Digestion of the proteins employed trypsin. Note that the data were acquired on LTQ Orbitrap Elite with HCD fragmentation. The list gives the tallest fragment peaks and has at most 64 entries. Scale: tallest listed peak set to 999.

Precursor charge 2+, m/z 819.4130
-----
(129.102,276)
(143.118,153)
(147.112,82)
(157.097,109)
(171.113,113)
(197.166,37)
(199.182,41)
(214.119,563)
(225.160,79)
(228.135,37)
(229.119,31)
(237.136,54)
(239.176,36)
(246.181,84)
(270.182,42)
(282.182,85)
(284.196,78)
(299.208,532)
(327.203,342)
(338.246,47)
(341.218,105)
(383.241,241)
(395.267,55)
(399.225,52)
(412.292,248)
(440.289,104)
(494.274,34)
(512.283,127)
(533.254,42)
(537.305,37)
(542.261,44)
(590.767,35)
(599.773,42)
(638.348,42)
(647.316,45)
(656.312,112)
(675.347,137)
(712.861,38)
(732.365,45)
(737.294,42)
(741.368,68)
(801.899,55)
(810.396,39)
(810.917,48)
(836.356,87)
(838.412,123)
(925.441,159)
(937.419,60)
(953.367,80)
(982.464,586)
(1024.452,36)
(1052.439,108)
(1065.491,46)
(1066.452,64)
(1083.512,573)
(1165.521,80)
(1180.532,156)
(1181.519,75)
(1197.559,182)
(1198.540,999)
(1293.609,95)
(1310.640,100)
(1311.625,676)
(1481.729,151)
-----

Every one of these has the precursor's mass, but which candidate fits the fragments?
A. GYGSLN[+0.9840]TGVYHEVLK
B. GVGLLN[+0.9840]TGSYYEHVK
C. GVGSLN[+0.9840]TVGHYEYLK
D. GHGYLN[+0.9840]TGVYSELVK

Option B: GVGLLN[+0.9840]TGSYYEHVK. Matched b and y ions stand at 1 for A, 21 for B, 6 for C and 2 for D.

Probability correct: 0.99
Fragment assignments: 147.112 = y1 +K, 246.181 = y2 +V, 383.241 = y3 +H, 512.283 = y4 +E, 675.347 = y5 +Y, 838.412 = y6 +Y, 925.441 = y7 +S, 982.464 = y8 +G, 1083.512 = y9 +T, 542.261 = y9²⁺, 1198.540 = y10 +N[+0.9840], 599.773 = y10²⁺, 1311.625 = y11 +L, 656.312 = y11²⁺, 712.861 = y12²⁺ +L, 1481.729 = y13 +G, 741.368 = y13²⁺, 157.097 = b2 +GV, 214.119 = b3 +G, 327.203 = b4 +L, 440.289 = b5 +L, 494.274 = y4-H2O, 533.254 = y9-H2O²⁺, 1180.532 = y10-H2O, 1181.519 = y10-NH3, 590.767 = y10-H2O²⁺, 1293.609 = y11-H2O, 647.316 = y11-H2O²⁺, 732.365 = y13-H2O²⁺, 537.305 = b6-H2O, 638.348 = b7-H2O, 129.102 = a2, 299.208 = a4, 412.292 = a5, 143.118 = int GL-CO, 171.113 = int GL, 229.119 = int LN[+0.9840], 237.136 = int HV, 270.182 = int VGL, 284.196 = int GLL, 399.225 = int GLLN[+0.9840]